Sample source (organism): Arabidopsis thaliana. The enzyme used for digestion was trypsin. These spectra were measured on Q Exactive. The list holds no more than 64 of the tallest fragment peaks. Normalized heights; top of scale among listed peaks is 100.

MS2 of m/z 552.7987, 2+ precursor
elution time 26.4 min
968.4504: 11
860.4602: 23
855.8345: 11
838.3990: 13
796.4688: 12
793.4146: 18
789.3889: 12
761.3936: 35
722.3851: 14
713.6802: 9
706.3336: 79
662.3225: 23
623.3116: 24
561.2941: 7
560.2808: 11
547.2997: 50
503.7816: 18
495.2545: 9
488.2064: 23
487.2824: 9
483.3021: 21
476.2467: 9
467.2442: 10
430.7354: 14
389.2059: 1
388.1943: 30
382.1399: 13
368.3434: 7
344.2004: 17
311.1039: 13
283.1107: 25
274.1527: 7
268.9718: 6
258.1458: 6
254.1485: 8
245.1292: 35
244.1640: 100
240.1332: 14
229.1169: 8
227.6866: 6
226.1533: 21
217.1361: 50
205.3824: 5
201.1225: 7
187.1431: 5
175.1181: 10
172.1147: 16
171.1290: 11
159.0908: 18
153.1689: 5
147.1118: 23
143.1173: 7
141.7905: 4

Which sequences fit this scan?
MLVVDPM(ox)KR (99%)

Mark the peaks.
175.1181: y1, 217.1361: a2, 245.1292: b2, 274.1527: y4^2+, 344.2004: b3, 430.7354: y7^2+, 483.3021: y4-64, 487.2824: y8^2+, 547.2997: y4, 662.3225: y5, 761.3936: y6, 796.4688: y7-64, 860.4602: y7